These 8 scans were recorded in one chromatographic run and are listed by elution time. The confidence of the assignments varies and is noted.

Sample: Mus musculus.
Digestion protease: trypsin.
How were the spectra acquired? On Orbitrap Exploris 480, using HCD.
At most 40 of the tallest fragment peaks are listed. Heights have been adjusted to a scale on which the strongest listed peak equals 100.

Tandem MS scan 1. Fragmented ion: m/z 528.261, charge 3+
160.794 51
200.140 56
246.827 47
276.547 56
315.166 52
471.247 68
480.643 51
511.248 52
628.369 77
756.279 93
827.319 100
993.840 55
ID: SEHEASDAKVPVEGK
Assignment confidence: low, 60%
Marked peaks: 827.32 is b8, 756.28 is b7, 628.37 is y6, 200.14 is internal AK, 315.17 is y3-H2O

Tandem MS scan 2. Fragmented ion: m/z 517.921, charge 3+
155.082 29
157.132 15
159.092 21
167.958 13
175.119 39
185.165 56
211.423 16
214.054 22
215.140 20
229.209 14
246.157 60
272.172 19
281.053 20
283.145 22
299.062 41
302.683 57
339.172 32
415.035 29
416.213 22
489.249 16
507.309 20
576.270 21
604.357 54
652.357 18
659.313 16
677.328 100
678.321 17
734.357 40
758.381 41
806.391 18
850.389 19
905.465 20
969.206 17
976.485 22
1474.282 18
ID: TM(ox)DVIAEGDPGFKR
Assignment confidence: high, 90%
Modified residues: oxidation on M2; Formula: C66H106N18O23S; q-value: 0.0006; Organism: Mus musculus
Marked peaks: 302.68 is y5++, 604.36 is y5, 175.12 is y1, 976.49 is y9, 576.27 is b5, 507.31 is y4

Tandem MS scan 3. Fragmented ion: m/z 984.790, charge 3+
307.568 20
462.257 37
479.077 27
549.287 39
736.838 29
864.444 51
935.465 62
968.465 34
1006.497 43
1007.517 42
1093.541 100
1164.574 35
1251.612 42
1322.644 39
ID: TTVEATHDLNSSTDSAASASAASDISVESK
Assignment confidence: high, 90%
Modified residues: none; Formula: C118H194N34O54; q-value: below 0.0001; Organism: Mus musculus
Marked peaks: 1093.54 is y11, 935.47 is y9, 864.44 is y8, 1006.50 is y10, 1251.61 is y13, 1322.64 is y14, 549.29 is y5, 462.26 is y4, 1164.57 is y12, 968.47 is b9, 736.84 is b14++

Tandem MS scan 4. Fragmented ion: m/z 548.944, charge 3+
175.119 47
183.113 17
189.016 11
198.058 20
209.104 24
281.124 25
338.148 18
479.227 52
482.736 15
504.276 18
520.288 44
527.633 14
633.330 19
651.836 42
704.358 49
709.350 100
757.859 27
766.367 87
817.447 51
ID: LNDAERELAEISER
Assignment confidence: very high, 99%
Modified residues: none; Formula: C67H113N21O27; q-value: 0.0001; Organism: Mus musculus
Marked peaks: 709.35 is y12++, 766.37 is y13++, 817.45 is y7, 704.36 is y6, 175.12 is y1, 651.84 is y11++, 757.86 is y13-NH3++, 633.33 is y5, 504.28 is y4

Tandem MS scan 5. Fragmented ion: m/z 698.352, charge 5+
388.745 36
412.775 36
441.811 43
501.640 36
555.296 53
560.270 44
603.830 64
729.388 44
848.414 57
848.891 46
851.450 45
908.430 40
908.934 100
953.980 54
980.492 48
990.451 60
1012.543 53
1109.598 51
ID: HIRQEEKEEVTMNAPMTSVAPPPSVLSQEPR
Assignment confidence: low, 60%
Marked peaks: 603.83 is y11++, 848.41 is b14++, 1012.54 is y9, 555.30 is y10++, 1109.60 is y10, 980.49 is y19-H2O++, 729.39 is y6

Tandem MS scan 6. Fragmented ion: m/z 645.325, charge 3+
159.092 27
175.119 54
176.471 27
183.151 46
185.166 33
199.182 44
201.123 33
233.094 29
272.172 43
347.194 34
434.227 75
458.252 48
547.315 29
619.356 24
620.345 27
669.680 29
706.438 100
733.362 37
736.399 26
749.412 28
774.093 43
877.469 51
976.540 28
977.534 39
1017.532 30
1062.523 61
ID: YNFQYELVQYKWPR
Assignment confidence: high, 90%
Modified residues: none; Formula: C94H128N22O23; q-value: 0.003; Organism: Mus musculus
Marked peaks: 175.12 is y1, 877.47 is y6, 458.25 is y3, 272.17 is y2, 976.54 is y7, 749.41 is y5, 159.09 is immonium W

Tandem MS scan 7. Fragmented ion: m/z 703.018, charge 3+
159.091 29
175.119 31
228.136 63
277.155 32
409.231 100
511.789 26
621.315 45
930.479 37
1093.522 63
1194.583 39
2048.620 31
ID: GVAYVYLFTPNNFPDPHR
Assignment confidence: high, 90%
Modified residues: none; Formula: C100H139N25O26; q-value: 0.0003; Organism: Mus musculus
Marked peaks: 409.23 is y3, 228.14 is b3, 1093.52 is y9, 621.32 is y5, 1194.58 is y10, 277.16 is internal YL, 175.12 is y1

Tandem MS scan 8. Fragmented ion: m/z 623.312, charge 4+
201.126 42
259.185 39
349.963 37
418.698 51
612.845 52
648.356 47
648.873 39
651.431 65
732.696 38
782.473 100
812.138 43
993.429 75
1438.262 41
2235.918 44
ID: SSEQREFEMAAGTANVMHLLIR
Assignment confidence: low, 60%
Marked peaks: 782.47 is y6, 993.43 is b8, 651.43 is y5, 612.85 is y11++